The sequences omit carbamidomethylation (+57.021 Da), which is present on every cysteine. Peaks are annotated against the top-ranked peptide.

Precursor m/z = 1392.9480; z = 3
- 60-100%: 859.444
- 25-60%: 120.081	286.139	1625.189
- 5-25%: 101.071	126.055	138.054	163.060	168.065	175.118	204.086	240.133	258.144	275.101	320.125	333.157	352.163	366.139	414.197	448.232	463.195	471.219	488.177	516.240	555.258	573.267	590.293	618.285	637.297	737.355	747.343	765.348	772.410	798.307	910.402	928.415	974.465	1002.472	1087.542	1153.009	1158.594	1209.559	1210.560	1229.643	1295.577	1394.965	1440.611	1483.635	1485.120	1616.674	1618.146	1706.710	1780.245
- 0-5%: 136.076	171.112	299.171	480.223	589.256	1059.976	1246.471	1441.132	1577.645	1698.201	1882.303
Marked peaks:
y1 +R: 175.118
y3 +CL: 448.232
y6 +PNL: 772.410
y7 +S: 859.444
y8 +D: 974.465
y9 +I: 1087.542
y10 +A: 1158.594
y11 +A: 1229.643
y18(2+): 1002.472
y19(2+) +D: 1059.976
y20(2+) +W: 1153.009
y21(2+) +I: 1209.559
y23(2+) +GD: 1295.577
y26(2+) +SCE: 1483.635
y28(2+) +PW: 1625.189
y29(2+) +Y: 1706.710
y30(2+) +F: 1780.245
y32(2+) +GF: 1882.303
b3 +N(deam)GI: 286.139
b4 +Q: 414.197
b5 +G: 471.219
b6 +F: 618.285
b7 +F: 765.348
b8 +Y: 928.415
y28-NH3(2+): 1616.674
y29-NH3(2+): 1698.201
b7-H2O: 747.343
b8-H2O: 910.402
b12-H2O: 1440.611
a3: 258.144
a6: 590.293
a7: 737.355
internal GI: 171.112
internal GIQ: 299.171
internal QGF: 333.157
internal GFF: 352.163
internal QGFF: 480.223
internal FFYP: 555.258
immonium Q: 101.071
immonium F: 120.081
immonium Y: 136.076
Shortlist:
#1 N(deam)GIQGFFYPWSCEGDIWDRESCGGQAAIDSPNLCLR	almost certain, 99%
PTMs: deamidation on N1
Backbone bonds with an ion: 20 of 35
Organism: Homo sapiens
Stretches of unproven order: N1-I3, P9-W10, S11-E13, G14-D15, R19-Q25, P31-L33, C34-L35

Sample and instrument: The sample material stems from Homo sapiens. The sample: material: ejaculated spermatozoa. Fragmentation by HCD.